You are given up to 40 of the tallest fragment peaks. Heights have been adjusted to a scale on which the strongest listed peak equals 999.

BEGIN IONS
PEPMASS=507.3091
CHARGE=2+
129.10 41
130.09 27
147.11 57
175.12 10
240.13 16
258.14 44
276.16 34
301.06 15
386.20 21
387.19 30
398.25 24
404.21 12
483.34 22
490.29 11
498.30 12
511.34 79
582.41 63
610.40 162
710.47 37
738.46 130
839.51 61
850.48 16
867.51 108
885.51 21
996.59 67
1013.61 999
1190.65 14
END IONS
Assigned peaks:
147.11: y1
276.16: y2
404.21: y3
398.25: b3
511.34: b4
610.40: b5
738.46: b6
867.51: b7
129.10: y1-18
130.09: y1-17
258.14: y2-18
386.20: y3-18
387.19: y3-17
850.48: b7-17
483.34: a4
582.41: a5
710.47: a6
839.51: a7
498.30: precursor-18^2
1013.61: precursor
What it could be:
1. RLQLVQEK	99%
Elemental formula: C44H80N14O13
Calculated monoisotopic mass: 1012.6029 Da
Precursor error: +0.7 ppm
Matched intensity: 93%
Bonds covered: 5 of 7
From protein: Uncharacterized protein LOC113508315 (LOC113508315, A0A7E5X338)
Stretches of unproven order: R1-Q3

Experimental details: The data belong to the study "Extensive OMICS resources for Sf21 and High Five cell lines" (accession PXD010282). Organisms in this study: Spodoptera frugiperda and Trichoplusia ni. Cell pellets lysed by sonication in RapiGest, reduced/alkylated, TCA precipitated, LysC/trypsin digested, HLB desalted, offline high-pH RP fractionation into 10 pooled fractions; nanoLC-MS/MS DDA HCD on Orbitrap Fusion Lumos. Conditions of this sample: strain: High Five; material: cells; extract: tryptic peptides, high pH reversed-phase prefractionated; method: MaxQuant Andromeda peak list, HCD FTMS. enzyme=trypsin. These are deconvoluted peaks, so an ion of higher charge, the precursor included, can appear at its 1+ m/z.